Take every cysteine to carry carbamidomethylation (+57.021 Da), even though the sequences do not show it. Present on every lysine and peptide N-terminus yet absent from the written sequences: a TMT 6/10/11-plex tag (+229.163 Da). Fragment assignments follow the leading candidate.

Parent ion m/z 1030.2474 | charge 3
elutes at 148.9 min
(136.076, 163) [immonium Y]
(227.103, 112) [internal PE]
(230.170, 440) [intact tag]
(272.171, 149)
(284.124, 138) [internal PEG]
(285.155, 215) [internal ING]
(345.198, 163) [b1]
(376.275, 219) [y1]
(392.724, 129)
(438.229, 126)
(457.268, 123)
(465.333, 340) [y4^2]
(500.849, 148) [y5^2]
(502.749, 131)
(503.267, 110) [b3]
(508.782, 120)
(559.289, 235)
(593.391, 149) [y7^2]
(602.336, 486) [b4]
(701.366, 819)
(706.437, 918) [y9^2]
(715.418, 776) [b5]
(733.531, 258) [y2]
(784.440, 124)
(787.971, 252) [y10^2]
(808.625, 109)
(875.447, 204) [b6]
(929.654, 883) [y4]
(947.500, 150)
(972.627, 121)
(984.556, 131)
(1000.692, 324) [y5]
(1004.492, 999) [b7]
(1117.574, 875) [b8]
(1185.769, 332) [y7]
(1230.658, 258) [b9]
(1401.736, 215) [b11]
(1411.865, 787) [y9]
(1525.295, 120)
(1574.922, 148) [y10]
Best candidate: DGTVLCELINGLYPEGQAPVKK
P(correct): 0.99
Could also be: nothing close
Precursor mass error: -1.4 ppm
From protein: Transgelin (TAGLN2, A0ABI7XMM5)
Location: 126-147

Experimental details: The sample derives from Felis catus. Conditions of this sample: material: kidney cortex. Digestion protease: trypsin. Tandem mass spectra were obtained on Orbitrap Fusion Lumos.